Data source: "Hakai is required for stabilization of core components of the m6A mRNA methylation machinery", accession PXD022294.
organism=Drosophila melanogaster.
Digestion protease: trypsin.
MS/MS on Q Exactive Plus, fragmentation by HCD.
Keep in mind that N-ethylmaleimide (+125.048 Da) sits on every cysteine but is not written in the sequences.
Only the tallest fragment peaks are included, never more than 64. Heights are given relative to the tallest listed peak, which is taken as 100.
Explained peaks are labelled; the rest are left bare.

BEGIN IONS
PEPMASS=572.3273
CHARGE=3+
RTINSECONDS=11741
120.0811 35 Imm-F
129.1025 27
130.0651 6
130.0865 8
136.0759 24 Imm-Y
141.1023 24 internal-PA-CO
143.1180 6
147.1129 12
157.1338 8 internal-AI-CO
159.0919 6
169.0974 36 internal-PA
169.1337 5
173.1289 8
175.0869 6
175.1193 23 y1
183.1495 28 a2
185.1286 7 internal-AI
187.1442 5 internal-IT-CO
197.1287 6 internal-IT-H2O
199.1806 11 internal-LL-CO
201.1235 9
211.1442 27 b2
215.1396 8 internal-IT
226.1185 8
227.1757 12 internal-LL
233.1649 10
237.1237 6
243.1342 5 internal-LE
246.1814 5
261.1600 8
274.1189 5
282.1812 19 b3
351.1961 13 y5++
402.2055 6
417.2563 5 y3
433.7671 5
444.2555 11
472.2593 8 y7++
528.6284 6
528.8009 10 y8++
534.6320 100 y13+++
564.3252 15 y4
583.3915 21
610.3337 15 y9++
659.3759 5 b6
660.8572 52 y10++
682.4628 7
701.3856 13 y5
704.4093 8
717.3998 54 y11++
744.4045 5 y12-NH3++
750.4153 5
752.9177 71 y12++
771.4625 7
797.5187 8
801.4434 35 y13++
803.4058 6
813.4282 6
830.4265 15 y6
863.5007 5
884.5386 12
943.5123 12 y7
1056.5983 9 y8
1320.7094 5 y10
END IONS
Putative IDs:
- LPAITYLLEHFNKR (confidence 99%)
PTMs: none
Elemental formula: C81H127N21O20
Precursor error: +2.0 ppm
Backbone bonds with an ion: 12 of 13
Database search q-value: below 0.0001
Measured neutral mass: 1713.960 Da
Residues the ladder does not order: N12-K13